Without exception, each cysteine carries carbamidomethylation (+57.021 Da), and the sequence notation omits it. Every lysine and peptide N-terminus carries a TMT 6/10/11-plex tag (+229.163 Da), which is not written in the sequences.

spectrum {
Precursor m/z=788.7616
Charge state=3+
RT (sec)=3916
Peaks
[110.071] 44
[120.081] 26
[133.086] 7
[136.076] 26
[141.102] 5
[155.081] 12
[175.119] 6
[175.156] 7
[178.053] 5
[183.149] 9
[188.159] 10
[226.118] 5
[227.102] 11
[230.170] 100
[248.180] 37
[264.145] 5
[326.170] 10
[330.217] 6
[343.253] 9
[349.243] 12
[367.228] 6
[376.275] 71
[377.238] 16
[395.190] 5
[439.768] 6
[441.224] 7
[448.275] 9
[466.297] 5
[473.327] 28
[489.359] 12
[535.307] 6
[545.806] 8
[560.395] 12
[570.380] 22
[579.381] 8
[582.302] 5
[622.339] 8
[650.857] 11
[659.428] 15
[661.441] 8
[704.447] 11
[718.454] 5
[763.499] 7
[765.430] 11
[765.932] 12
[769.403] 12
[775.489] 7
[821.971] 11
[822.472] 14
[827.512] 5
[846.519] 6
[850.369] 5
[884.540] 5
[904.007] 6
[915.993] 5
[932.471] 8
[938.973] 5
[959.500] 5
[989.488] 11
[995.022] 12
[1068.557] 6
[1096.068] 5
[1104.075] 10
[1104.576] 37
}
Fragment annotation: y1 (376.28) | y2 (489.36) | y3 (560.40) | y5 (704.45) | y6 (775.49) | y7 (846.52) | b1 (377.24) | b2 (448.28) | b3 (535.31) | b4 (622.34) | b5 (769.40) | b6 (932.47) | b7 (989.49) | a1 (349.24) | Imm-F (120.08) | Imm-Y (136.08) | intact tag (230.17)
Top hit: FASSFYGPFREAAGSALK, 0.99
PTMs: only the fixed ones
Elemental formula: C105[13C]8H168N24[15N]2O29
Calculated monoisotopic mass: 2363.2680 Da
Precursor mass error: -2.1 ppm
Intensity explained: 42%
Backbone bonds with an ion: 13 of 17
Neutral mass: 2363.263 Da

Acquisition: Proteolytic enzyme: trypsin.